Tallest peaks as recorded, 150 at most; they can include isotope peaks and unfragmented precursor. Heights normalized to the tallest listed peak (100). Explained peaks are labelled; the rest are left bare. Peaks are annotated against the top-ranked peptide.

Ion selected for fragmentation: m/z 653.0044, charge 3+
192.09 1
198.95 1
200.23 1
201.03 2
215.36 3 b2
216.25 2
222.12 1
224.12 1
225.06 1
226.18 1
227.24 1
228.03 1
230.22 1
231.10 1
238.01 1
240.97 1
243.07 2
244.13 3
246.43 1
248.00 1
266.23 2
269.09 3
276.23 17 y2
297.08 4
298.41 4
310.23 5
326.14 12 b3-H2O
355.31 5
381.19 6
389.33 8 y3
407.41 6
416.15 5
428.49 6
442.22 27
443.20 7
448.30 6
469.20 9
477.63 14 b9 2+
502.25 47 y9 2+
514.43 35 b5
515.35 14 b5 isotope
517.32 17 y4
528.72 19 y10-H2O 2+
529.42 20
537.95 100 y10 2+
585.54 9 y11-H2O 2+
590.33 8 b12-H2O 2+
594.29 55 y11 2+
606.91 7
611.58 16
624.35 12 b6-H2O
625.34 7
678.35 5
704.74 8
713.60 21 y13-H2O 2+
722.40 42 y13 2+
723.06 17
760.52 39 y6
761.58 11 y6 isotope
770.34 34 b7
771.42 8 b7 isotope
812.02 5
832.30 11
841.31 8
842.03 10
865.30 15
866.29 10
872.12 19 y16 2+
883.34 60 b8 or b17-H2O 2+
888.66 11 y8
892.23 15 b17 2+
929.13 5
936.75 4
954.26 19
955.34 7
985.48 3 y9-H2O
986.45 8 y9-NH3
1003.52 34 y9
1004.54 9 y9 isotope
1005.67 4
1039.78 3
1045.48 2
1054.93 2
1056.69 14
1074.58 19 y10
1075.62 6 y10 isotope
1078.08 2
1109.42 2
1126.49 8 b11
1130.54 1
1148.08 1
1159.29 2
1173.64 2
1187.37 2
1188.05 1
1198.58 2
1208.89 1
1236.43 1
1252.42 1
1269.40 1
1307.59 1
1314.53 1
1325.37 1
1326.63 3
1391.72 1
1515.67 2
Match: ITEAVQQIAN(+0.98)GAQDQITR
Estimated confidence: high
Modified residues: deamidation on N10 | Monoisotopic mass: 1955.9912 Da | Protein match: Methyl-accepting chemotaxis protein TlpC (tlpC, P39209) | Species: Bacillus subtilis | Neutral mass: 1955.991 Da

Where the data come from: Source organism: Bacillus subtilis subsp. subtilis str. 168. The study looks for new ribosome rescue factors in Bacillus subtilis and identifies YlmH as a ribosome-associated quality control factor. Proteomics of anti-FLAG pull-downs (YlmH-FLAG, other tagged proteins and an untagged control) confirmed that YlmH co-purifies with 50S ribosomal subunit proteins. Sample details: strain: 168; material: cells; medium: LB; extract: anti-FLAG affinity pull-down, in-gel tryptic digest. Digestion protease: trypsin. Spectra were acquired on Q Exactive Plus. Low-resolution MS/MS; allow 0.5 m/z on fragment masses.